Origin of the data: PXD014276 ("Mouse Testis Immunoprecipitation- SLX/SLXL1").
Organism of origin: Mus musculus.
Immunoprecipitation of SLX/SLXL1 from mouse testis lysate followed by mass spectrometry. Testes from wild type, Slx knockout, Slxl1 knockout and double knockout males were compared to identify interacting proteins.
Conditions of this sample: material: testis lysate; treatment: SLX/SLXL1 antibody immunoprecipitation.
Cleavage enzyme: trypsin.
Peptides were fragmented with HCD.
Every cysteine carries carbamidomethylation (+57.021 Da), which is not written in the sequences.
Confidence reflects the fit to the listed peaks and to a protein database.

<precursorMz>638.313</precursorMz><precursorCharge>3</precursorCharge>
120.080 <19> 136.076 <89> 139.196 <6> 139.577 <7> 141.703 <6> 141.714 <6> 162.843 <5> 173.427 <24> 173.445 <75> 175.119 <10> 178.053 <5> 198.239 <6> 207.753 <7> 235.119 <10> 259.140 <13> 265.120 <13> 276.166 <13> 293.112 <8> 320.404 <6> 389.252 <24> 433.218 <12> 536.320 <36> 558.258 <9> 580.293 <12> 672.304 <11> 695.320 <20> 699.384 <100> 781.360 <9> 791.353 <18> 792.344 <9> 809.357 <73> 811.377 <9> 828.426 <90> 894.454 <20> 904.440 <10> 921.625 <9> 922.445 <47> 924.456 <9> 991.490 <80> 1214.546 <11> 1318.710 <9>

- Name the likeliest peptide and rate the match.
    HPPTFDNLYEYFITR (99%)

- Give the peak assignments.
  [(120.080, "Imm-F"), (136.076, "Imm-Y"), (175.119, "y1"), (235.119, "b2"), (259.140, "y2-NH3"), (265.120, "internal-YE-CO"), (276.166, "y2"), (293.112, "internal-YE"), (389.252, "y3"), (433.218, "b4"), (536.320, "y4"), (558.258, "internal-PPTFD"), (580.293, "b5"), (672.304, "internal-PPTFDN"), (695.320, "b6"), (699.384, "y5"), (781.360, "a7"), (791.353, "b7-H2O"), (792.344, "b7-NH3"), (809.357, "b7"), (828.426, "y6"), (904.440, "b8-H2O"), (922.445, "b8"), (991.490, "y7"), (1214.546, "b10")]

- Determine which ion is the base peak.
  mz=699.384; ion=y5; description=the last 5 residues (YFITR), charge 1+

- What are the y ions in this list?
  y1, y2, y3, y4, y5, y6 and y7.

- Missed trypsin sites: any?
  No missed cleavages.